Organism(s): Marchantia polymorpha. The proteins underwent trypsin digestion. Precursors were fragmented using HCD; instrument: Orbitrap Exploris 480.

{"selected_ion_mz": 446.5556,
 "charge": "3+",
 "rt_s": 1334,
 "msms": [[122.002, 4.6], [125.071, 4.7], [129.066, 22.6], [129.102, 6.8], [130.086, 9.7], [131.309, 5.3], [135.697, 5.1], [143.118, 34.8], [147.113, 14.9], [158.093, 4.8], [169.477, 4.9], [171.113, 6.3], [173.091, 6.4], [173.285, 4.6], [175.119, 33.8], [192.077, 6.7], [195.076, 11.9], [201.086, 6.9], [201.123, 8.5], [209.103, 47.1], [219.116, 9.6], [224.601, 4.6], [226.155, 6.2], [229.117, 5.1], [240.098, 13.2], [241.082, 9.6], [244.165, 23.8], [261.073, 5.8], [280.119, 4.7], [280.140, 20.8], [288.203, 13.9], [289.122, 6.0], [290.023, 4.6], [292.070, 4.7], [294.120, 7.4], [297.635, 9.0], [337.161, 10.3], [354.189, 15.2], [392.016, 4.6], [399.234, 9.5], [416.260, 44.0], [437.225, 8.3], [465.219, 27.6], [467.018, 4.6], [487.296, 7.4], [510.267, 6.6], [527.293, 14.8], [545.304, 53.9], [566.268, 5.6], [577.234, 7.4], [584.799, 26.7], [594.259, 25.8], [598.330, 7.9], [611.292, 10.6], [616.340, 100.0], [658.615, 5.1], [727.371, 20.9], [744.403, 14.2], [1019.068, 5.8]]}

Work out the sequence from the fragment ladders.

The precursor ion at m/z 446.5556 carries charge 3+, so its neutral mass is 1336.645 Da.

With water plus a proton (19.018) as the starting point, the y ladder from the C-terminus reads:
y1 175.119: +156.101 = R
y2 288.203: +113.084 = L/I
y3 416.260: +128.057 = Q
y4 545.304: +129.044 = E
y5 616.340: +71.036 = A
y6 744.403: +128.063 = Q
Subtract the last y ion from the whole peptide (MH+): 593.25 = a gap, not read here

b ladder, starting at 1.007 for a proton, read from the N-terminus:
b2 209.103: +208.096 = a mass that would fit A + H
b3 280.140: +71.037 = A
b4 337.161: +57.021 = G
b5 465.219: +128.058 = Q
b6 594.259: +129.040 = E

These steps get as far as [gap 208.096]AGQEQAEQLR, leaving the gaps open. Mass does not tell L from I, so L stands for either.

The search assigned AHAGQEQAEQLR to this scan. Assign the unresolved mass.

Gap 208.096 -> AH (208.096)
The whole peptide comes to 1336.648 Da, against 1336.645 measured.

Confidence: 0.99
Marked peaks: 129.066 [internal-AG], 158.093 [y1-NH3], 173.091 [internal-AE-CO], 175.119 [y1], 201.086 [internal-AE], 209.103 [b2], 224.601 [b5-NH3++], 280.140 [b3], 288.203 [y2], 289.122 [b6-NH3++], 297.635 [b6++], 337.161 [b4], 399.234 [y3-NH3], 416.260 [y3], 437.225 [y7++], 465.219 [b5], 527.293 [y4-H2O], 545.304 [y4], 566.268 [a6], 577.234 [b6-NH3], 594.259 [b6], 598.330 [y5-H2O], 616.340 [y5], 727.371 [y6-NH3], 744.403 [y6]